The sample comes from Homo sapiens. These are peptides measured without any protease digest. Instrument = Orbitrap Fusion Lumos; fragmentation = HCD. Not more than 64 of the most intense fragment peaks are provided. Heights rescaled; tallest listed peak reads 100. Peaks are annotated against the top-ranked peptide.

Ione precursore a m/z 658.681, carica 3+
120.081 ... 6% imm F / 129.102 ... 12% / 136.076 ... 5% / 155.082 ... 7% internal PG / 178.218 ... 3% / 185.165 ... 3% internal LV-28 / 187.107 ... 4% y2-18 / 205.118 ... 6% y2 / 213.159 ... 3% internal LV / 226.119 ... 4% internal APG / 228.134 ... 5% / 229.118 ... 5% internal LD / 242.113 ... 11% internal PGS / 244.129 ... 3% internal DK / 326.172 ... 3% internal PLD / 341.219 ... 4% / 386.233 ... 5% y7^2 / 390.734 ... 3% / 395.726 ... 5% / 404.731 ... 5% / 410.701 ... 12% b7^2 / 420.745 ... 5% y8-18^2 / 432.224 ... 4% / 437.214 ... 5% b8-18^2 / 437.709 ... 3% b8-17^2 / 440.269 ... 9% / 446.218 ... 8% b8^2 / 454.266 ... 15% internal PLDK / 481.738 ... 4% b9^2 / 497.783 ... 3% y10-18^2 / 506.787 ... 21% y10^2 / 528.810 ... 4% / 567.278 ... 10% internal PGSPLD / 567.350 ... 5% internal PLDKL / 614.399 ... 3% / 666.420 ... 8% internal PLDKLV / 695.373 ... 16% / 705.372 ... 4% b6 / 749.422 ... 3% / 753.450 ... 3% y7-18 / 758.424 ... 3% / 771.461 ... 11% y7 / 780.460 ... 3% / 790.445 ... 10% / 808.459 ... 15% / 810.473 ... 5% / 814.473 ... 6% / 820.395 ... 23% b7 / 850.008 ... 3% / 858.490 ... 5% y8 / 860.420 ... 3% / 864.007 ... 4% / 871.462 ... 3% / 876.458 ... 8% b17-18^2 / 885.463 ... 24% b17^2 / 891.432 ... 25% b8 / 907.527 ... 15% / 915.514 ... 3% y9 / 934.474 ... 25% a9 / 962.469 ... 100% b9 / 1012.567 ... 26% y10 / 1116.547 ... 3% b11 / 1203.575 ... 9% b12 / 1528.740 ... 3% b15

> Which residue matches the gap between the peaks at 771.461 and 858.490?
The residue mass of serine (S) is 87.032, which matches the gap of 87.029.

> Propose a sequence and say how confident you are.
SFRVSQDAAPGSPLDKLVS (0.99)

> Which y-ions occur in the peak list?
y2, y7, y8, y9 and y10.

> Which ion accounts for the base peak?
The ion b9 accounts for m/z 962.469: the first 9 residues (SFRVSQDAA), charge 1+.

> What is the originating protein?
Hydroxymethylglutaryl-CoA synthase, mitochondrial (HMGCS2, P54868), residues 422 to 440.